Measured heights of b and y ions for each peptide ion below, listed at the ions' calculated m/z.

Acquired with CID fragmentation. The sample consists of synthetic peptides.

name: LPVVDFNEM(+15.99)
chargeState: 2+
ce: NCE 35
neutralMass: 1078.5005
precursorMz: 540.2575
peaks:
  166.05: 32  # y1+
  211.14: 5  # b2+
  295.10: 19  # y2+
  310.21: 25  # b3+
  409.28: 73  # b4+
  524.31: 49  # b5+
  556.21: 23  # y4+
  671.38: 66  # b6+
  770.30: 35  # y6+
  785.42: 41  # b7+
  869.37: 2  # y7+
  914.46: 100  # b8+

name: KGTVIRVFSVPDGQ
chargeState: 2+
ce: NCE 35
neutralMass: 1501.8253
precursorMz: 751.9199
peaks:
  416.18: 55  # y4+
  515.25: 6  # y5+
  544.33: 6  # b10++
  592.86: 2  # b11++
  602.28: 2  # y6+
  650.37: 31  # b12++
  655.42: 5  # b6+
  678.89: 17  # b13++
  687.87: 5  # y13++
  901.56: 14  # b8+
  988.59: 4  # b9+
  1004.52: 4  # y9+
  1087.66: 100  # b10+
  1117.60: 3  # y10+
  1299.74: 2  # b12+
  1356.76: 10  # b13+
  1374.74: 5  # y13+

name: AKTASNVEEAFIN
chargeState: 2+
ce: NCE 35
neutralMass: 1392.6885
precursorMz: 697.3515
peaks:
  246.14: 11  # y2+
  287.15: 2  # b6++
  372.22: 1  # b4+
  393.21: 8  # y3+
  459.26: 7  # b5+
  464.25: 6  # y4+
  465.73: 3  # b9++
  501.25: 4  # b10++
  573.30: 10  # b6+
  574.78: 25  # b11++
  593.29: 7  # y5+
  631.32: 100  # b12++
  661.83: 3  # y12++
  672.37: 29  # b7+
  722.34: 24  # y6+
  801.41: 9  # b8+
  821.40: 6  # y7+
  930.45: 14  # b9+
  935.45: 4  # y8+
  1001.49: 25  # b10+
  1022.48: 1  # y9+
  1093.52: 1  # y10+
  1148.56: 54  # b11+
  1194.56: 2  # y11+
  1261.64: 19  # b12+

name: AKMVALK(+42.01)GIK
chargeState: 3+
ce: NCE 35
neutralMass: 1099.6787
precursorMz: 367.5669
peaks:
  147.11: 14  # y1+
  200.14: 6  # b2+
  244.17: 18  # y4++
  251.15: 17  # b5++
  260.20: 14  # y2+
  300.71: 41  # y5++
  307.69: 23  # b6++
  317.22: 100  # y3+
  331.18: 2  # b3+
  336.23: 33  # y6++
  385.76: 3  # y7++
  392.74: 62  # b7++
  421.25: 15  # b8++
  430.25: 18  # b4+
  451.28: 12  # y8++
  477.79: 20  # b9++
  487.32: 80  # y4+
  501.29: 43  # b5+
  515.33: 8  # y9++
  600.41: 38  # y5+
  614.37: 9  # b6+
  671.45: 8  # y6+
  841.50: 2  # b8+

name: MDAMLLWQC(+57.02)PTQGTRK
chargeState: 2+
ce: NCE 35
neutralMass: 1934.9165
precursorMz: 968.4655
peaks:
  318.11: 6  # b3+
  404.26: 2  # y3+
  449.15: 2  # b4+
  461.28: 8  # y4+
  474.24: 4  # y8++
  562.24: 7  # b5+
  589.34: 6  # y5+
  675.32: 8  # b6+
  687.85: 17  # y11++
  690.39: 4  # y6+
  744.39: 21  # y12++
  787.44: 42  # y7+
  809.91: 7  # y13++
  845.43: 60  # y14++
  861.40: 14  # b7+
  895.41: 12  # b15++
  902.95: 6  # y15++
  947.47: 100  # y8+
  989.46: 11  # b8+
  1075.53: 43  # y9+
  1149.49: 13  # b9+
  1246.54: 2  # b10+
  1261.61: 81  # y10+
  1347.59: 1  # b11+
  1374.69: 36  # y11+
  1475.65: 7  # b12+
  1487.78: 4  # y12+
  1532.67: 2  # b13+
  1633.72: 1  # b14+
  1689.86: 2  # y14+

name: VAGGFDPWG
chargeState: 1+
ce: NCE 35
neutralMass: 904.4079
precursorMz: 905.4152
peaks:
  262.12: 2  # y2+
  285.16: 1  # b4+
  359.17: 48  # y3+
  432.22: 3  # b5+
  474.20: 29  # y4+
  547.25: 68  # b6+
  621.27: 2  # y5+
  644.30: 5  # b7+
  678.29: 2  # y6+
  735.31: 59  # y7+
  806.35: 5  # y8+
  830.38: 100  # b8+

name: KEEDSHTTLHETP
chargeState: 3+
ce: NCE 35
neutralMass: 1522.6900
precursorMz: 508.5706
peaks:
  217.12: 48  # y2+
  258.14: 1  # b2+
  346.16: 4  # y3+
  363.66: 8  # b6++
  387.19: 2  # b3+
  399.70: 3  # y7++
  414.18: 6  # b7++
  464.70: 4  # b8++
  468.23: 4  # y8++
  483.22: 4  # y4+
  502.21: 38  # b4+
  569.26: 2  # y10++
  589.78: 25  # b10++
  596.30: 3  # y5+
  633.78: 5  # y11++
  654.30: 100  # b11++
  697.35: 6  # y6+
  698.30: 15  # y12++
  704.82: 5  # b12++
  726.31: 2  # b6+
  798.40: 7  # y7+
  1041.48: 2  # b9+

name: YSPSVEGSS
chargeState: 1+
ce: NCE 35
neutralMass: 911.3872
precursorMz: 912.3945
peaks:
  478.21: 1  # y5+
  534.26: 7  # b5+
  662.30: 100  # y7+
  663.30: 22  # b6+
  720.32: 8  # b7+
  749.33: 1  # y8+
  807.35: 41  # b8+

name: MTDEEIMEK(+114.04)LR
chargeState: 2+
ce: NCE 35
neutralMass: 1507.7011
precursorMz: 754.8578
peaks:
  233.10: 1  # b2+
  288.20: 12  # y2+
  348.12: 5  # b3+
  477.16: 7  # b4+
  516.78: 4  # y7++
  530.34: 39  # y3+
  581.30: 4  # y8++
  606.21: 17  # b5+
  638.81: 22  # y9++
  659.38: 53  # y4+
  689.34: 12  # y10++
  719.29: 26  # b6+
  790.42: 100  # y5+
  850.33: 9  # b7+
  903.51: 48  # y6+
  979.37: 11  # b8+
  1032.55: 22  # y7+
  1161.59: 9  # y8+
  1221.51: 10  # b9+
  1276.62: 10  # y9+
  1334.60: 12  # b10+
  1377.67: 2  # y10+

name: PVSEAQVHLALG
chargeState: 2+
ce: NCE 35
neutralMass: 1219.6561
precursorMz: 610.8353
peaks:
  189.12: 2  # y2+
  197.13: 5  # b2+
  284.16: 3  # b3+
  373.24: 2  # y4+
  413.20: 5  # b4+
  424.72: 13  # b8++
  481.26: 20  # b9++
  484.24: 4  # b5+
  510.30: 12  # y5+
  516.78: 100  # b10++
  573.32: 70  # b11++
  711.37: 8  # b7+
  737.43: 6  # y7+
  808.47: 8  # y8+
  848.43: 9  # b8+
  937.51: 4  # y9+
  961.51: 7  # b9+
  1024.54: 37  # y10+
  1032.55: 15  # b10+
  1123.61: 2  # y11+

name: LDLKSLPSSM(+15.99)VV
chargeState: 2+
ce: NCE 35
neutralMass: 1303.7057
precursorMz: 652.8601
peaks:
  217.15: 3  # y2+
  229.12: 1  # b2+
  342.20: 2  # b3+
  364.19: 2  # y3+
  451.22: 2  # y4+
  470.30: 5  # b4+
  471.27: 2  # b9++
  538.25: 6  # y5+
  538.80: 6  # y10++
  544.79: 20  # b10++
  557.33: 9  # b5+
  594.32: 37  # b11++
  596.32: 3  # y11++
  635.31: 100  # y6+
  670.41: 74  # b6+
  748.39: 4  # y7+
  767.47: 5  # b7+
  835.42: 6  # y8+
  854.50: 4  # b8+
  941.53: 5  # b9+
  963.52: 4  # y9+
  1076.60: 3  # y10+
  1088.57: 16  # b10+
  1187.63: 1  # b11+

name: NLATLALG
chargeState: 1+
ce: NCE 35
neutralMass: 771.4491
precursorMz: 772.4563
peaks:
  299.17: 1  # b3+
  400.22: 2  # b4+
  474.29: 4  # y5+
  513.30: 10  # b5+
  545.33: 4  # y6+
  584.34: 49  # b6+
  658.41: 2  # y7+
  697.42: 100  # b7+

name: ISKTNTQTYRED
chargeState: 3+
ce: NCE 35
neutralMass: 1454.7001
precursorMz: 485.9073
peaks:
  201.12: 6  # b2+
  215.64: 1  # b4++
  323.18: 3  # b6++
  342.15: 6  # y5++
  387.21: 10  # b7++
  406.18: 6  # y6++
  419.19: 7  # y3+
  437.74: 6  # b8++
  456.71: 7  # y7++
  513.73: 1  # y8++
  519.27: 1  # b9++
  544.31: 4  # b5+
  564.25: 4  # y9++
  582.25: 20  # y4+
  597.32: 3  # b10++
  628.30: 43  # y10++
  645.36: 6  # b6+
  661.84: 7  # b11++
  671.82: 100  # y11++
  683.30: 39  # y5+
  773.42: 3  # b7+
  811.36: 3  # y6+